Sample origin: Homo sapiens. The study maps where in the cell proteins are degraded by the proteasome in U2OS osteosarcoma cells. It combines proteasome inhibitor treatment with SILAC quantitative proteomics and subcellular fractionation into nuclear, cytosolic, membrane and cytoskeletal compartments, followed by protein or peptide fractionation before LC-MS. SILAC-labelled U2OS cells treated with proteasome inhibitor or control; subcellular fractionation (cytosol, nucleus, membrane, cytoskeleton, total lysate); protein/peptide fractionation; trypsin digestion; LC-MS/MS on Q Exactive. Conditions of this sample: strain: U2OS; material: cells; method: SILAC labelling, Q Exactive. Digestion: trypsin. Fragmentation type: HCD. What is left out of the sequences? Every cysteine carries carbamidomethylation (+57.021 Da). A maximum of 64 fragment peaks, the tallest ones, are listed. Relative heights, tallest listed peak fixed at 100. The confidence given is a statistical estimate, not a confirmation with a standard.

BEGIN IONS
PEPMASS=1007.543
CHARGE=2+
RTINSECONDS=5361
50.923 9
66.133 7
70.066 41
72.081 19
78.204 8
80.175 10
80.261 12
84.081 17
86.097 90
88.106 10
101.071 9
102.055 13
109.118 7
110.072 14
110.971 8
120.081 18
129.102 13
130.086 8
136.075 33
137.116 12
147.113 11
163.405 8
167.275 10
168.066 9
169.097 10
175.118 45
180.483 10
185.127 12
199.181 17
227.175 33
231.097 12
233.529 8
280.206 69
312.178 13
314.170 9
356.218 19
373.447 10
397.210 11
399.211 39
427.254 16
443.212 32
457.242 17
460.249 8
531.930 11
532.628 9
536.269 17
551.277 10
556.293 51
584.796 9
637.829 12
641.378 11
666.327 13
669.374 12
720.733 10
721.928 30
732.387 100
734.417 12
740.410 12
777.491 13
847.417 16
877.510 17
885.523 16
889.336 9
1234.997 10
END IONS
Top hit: LLEAQ[Deamidated]IATGGVIDPVHSHR [99%]
Calculated monoisotopic mass: 2013.0643 Da
Bond coverage: 12 of 18
Neutral mass: 2013.071 Da
What each peak is: 70.066 = immonium P | 72.081 = immonium V | 86.097 = immonium L/I | 102.055 = immonium E | 110.072 = immonium H | 175.118 = y1 | 185.127 = internal IA | 199.181 = a2 | 227.175 = b2 | 312.178 = y2 | 314.170 = internal LEA | 356.218 = b3 | 399.211 = y3 | 427.254 = b4 | 443.212 = internal LEAQ[Deamidated] | 536.269 = y4 | 556.293 = b5 | 637.829 = y12^2+ | 669.374 = b6 | 732.387 = y6 | 740.410 = b7 | 847.417 = y7